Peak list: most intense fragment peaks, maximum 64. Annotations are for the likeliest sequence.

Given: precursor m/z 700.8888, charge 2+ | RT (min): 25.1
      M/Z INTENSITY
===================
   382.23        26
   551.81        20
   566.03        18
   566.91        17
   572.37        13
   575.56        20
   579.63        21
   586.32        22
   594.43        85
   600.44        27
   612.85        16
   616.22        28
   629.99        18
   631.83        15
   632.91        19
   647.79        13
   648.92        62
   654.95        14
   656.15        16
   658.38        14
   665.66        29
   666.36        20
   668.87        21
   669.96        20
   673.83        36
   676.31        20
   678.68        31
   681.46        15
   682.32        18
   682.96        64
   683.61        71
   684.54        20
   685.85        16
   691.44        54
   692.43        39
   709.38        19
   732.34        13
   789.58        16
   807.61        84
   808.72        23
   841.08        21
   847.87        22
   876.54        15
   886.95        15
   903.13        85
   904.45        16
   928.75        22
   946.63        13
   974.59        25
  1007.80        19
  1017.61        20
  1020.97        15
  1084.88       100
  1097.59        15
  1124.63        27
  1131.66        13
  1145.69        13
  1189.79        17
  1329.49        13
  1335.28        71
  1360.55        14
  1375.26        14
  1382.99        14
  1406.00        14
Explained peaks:
382.23  y4
594.43  y6
709.38  y7
946.63  y9
1017.61  y10
1131.66  y11
807.61  b8
904.45  b9
1189.79  b12
789.58  b8-H2O
808.72  b8 13C
Proposed peptide: GIVNATK(+8.01)DPDAVGK(+8.01)
ID confidence: 99%
Lower-ranked matches: none close
PTMs: a heavy SILAC label on K7 and a heavy SILAC label on K14 | Calculated monoisotopic mass: 1399.7642 Da | Share of listed intensity explained: 19% | Bond coverage: 8 of 13 | Order not shown by the fragments: G1-V3, T6-K7, A11-V12, G13-K14

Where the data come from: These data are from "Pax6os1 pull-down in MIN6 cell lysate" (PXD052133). Biological source: Mus musculus. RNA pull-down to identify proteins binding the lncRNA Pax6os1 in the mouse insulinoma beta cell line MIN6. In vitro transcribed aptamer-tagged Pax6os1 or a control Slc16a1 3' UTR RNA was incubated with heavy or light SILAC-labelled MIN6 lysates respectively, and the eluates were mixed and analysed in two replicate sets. Streptavidin-aptamer tagged RNA bait on streptavidin beads, incubated with SILAC MIN6 lysate (heavy: Pax6os1; light: Slc16a1 3' UTR control), biotin elution; Orbitrap Fusion LC-MS/MS. Sample details: strain: MIN6; material: cell lysate; treatment: RNA pull-down; bait: Pax6os1 (heavy) mixed with Slc16a1 3' UTR control (light). Proteolysis was carried out with trypsin. These are CID spectra acquired on Orbitrap Fusion. The fragment scans are low resolution (about ±0.5 m/z).